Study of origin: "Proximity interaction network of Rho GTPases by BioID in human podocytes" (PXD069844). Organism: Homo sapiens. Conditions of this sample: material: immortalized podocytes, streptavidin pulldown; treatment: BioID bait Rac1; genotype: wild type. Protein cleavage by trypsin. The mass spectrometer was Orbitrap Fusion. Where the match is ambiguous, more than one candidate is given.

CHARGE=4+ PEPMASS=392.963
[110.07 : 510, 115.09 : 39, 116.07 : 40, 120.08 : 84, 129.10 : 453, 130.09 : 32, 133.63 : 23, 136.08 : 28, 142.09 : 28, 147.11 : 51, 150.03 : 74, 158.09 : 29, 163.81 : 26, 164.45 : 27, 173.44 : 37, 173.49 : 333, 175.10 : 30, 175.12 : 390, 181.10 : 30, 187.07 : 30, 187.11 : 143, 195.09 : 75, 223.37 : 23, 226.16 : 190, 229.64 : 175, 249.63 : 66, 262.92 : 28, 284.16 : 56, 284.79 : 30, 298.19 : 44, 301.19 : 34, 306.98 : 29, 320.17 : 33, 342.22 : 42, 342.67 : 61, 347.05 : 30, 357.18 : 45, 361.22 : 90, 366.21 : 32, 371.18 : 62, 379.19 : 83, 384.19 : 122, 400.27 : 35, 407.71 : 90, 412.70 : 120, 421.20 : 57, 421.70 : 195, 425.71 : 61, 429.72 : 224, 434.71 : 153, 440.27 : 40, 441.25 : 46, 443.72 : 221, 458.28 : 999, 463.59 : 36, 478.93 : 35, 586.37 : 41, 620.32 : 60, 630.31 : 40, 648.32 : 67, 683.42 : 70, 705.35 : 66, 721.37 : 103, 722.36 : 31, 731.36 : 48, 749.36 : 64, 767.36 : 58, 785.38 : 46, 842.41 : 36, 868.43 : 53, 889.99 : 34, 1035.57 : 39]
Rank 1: HGFREGTTPKPK(+58.01)R (prob. 75%)
Labelled peaks: immonium H = 110.07; immonium F = 120.08; y1-NH3+ = 158.09; y1+ = 175.12; b2+ = 195.09; internal-PK = 226.16; y3++ = 229.64; b4++ = 249.63; internal-PK(+58.01) = 284.16; y5++ = 342.22; b6++ = 342.67; internal-GTTP = 357.18; y2+ = 361.22; b7-H2O++ = 384.19; b8-H2O++ = 434.71; y3-H2O+ = 440.27; y3-NH3+ = 441.25; b8++ = 443.72; y3+ = 458.28; y4+ = 586.37; y5+ = 683.42; b7-H2O+ = 767.36; b7+ = 785.38